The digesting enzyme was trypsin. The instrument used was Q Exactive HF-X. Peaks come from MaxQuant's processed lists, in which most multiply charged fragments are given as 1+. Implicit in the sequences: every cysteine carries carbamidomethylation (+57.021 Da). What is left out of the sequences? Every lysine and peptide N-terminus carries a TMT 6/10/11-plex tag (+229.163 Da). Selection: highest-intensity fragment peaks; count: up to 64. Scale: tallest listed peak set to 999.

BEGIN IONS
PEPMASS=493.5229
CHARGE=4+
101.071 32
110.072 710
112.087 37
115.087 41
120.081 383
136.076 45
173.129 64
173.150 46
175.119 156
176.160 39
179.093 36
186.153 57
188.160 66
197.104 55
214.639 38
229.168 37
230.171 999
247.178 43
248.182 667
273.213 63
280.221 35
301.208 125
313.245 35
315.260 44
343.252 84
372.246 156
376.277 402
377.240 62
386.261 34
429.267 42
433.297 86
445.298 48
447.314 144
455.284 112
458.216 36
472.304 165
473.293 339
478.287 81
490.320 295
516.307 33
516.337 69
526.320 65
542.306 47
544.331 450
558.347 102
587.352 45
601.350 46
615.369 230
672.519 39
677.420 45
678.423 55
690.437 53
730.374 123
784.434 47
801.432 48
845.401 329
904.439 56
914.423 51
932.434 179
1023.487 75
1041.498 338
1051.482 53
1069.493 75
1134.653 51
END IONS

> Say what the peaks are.
y1 376.277; y2 433.297; y3 490.320; y5 690.437; b1 377.240; b2 478.287; b4 730.374; b5 845.401; b6 932.434; b7 1069.493; y3-17 473.293; b6-18 914.423; b7-18 1051.482; a3 587.352; a6 904.439; a7 1041.498; Imm-H 110.072; Imm-F 120.081; cleaved tag 230.171

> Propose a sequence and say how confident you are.
#1 FTHDDSHLVSLGGK	99%